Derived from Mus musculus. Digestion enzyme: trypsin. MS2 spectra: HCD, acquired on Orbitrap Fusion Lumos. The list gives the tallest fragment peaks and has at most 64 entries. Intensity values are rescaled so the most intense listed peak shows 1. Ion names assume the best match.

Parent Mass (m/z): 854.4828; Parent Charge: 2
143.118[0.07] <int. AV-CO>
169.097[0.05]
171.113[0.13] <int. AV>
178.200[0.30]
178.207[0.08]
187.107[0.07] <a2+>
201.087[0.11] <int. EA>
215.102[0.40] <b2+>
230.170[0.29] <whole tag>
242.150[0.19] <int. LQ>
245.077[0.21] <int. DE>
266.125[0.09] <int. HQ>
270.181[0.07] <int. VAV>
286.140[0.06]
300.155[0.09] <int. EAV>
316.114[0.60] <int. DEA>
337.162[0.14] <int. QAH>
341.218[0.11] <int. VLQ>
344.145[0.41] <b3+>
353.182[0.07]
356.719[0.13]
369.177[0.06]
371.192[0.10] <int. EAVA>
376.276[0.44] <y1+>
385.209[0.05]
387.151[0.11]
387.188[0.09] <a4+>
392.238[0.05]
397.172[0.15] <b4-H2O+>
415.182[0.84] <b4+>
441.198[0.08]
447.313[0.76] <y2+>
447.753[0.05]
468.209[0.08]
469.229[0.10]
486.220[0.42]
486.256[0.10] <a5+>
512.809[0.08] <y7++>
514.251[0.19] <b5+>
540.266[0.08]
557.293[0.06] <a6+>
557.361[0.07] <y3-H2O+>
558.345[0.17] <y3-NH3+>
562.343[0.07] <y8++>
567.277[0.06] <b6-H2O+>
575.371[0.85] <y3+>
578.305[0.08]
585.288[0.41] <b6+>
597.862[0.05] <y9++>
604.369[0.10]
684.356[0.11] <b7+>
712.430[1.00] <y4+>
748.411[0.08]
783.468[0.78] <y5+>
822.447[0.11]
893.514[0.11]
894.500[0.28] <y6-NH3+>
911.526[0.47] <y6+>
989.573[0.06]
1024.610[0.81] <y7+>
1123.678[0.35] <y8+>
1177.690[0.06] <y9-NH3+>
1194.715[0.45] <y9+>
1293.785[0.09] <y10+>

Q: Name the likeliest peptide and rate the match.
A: VDEAVAVLQAHQAK[TMT6plex]
Reliability: 0.99

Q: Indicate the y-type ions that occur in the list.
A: y1, y2, y3, y4, y5, y6, y7, y8, y9 and y10.

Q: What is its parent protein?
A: Polyadenylate-binding protein 1 (Pabpc1, P29341), residues 607 to 620.

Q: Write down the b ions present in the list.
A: b2, b3, b4, b5, b6 and b7.

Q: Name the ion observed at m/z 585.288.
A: The signal at m/z 585.288 is annotated b6+: the first 6 residues (VDEAVA), charge 1+.